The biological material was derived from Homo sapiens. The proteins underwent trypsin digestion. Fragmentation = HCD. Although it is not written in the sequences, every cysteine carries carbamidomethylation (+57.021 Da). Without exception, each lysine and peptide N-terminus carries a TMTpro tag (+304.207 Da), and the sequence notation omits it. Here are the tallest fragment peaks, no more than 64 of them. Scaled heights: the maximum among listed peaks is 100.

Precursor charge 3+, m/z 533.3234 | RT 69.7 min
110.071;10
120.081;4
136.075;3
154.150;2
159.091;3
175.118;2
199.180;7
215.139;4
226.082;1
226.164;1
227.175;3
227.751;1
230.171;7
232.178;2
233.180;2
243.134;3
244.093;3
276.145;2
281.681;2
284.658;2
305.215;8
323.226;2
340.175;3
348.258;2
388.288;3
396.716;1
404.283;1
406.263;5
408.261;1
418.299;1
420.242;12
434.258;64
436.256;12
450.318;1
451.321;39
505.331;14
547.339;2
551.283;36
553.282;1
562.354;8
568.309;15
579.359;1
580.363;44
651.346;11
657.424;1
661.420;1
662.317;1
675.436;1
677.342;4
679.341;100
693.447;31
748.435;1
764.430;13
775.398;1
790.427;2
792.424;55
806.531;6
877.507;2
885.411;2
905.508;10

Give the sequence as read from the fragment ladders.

The precursor, m/z 533.3234 with charge state 3+, has neutral mass 1596.948 Da.

y series from the C-terminal end, starting value H2O + H+ (19.018):
y1 451.321: +432.303 = K(+304.21)
y2 580.363: +129.042 = E
y3 693.447: +113.084 = L/I
y4 806.531: +113.084 = L/I
Step from the last y ion to MH+: 791.42 = residues not identified by this step

The b series is read from the N-terminus and starts from a proton (1.007):
b1 436.256: +435.249 = M with the terminal +304.21
b2 551.283: +115.027 = D
b3 679.341: +128.058 = Q
b4 792.424: +113.083 = L/I
b5 905.508: +113.084 = L/I
(MH+ - H2O) less the final b ion: 674.44 = residues not identified by this step

The peptide in the match is MDQLLLEK, at 1596.941 Da by calculation. Note that the steps do not separate L from I.

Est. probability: 99%
Fragment matches:
  679.341 b3
  792.424 b4
  580.363 y2
  451.321 y1
  551.283 b2
  693.447 y3
  764.430 a4
  436.256 b1
  651.346 a3
  905.508 b5
  562.354 y2-H2O
  305.215 intact tag
  199.180 int. LL-CO
  806.531 y4
  215.139 int. LE-CO
  243.134 int. LE
  227.175 int. LL
  244.093 int. DQ
  281.681 y2-H2O 2+
  408.261 a1
  675.436 y3-H2O
  775.398 b4-NH3
  662.317 b3-NH3
  226.164 y1 2+